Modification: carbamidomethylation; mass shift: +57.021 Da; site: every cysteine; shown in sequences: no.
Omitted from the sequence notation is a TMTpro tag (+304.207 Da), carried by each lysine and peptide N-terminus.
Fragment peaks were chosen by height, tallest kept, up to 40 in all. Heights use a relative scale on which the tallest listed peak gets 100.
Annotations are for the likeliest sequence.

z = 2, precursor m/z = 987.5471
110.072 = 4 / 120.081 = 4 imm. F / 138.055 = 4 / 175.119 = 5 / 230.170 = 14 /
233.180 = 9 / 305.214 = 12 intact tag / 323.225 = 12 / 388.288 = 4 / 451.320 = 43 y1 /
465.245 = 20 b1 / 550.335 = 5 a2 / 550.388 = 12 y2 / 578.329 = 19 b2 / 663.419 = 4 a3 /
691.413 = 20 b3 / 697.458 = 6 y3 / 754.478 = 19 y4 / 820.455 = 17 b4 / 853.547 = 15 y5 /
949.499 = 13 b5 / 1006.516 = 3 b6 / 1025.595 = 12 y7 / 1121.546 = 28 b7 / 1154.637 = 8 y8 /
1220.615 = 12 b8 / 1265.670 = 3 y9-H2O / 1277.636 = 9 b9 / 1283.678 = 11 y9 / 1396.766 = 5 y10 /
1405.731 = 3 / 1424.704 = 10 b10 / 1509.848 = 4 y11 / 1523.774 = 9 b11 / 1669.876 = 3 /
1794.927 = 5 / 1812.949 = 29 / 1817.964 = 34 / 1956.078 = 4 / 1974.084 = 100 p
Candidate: CLIEEGDVGFVK
Confidence: 99%
Mods: only the fixed ones
Formula: C76[13C]14H146N16[15N]4O26S
Precursor mass error: +0.4 ppm
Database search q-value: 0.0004

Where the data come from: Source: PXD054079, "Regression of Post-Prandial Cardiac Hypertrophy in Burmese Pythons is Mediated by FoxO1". Species sampled: Python bivittatus. Conditions of this sample: material: heart ventricle tissue; mixed: pooled feeding timepoints (TMT multiplex). Digestion protease: trypsin. Note that the instrument was Q Exactive HF-X. Peaks come from MaxQuant's processed lists, in which most multiply charged fragments are given as 1+.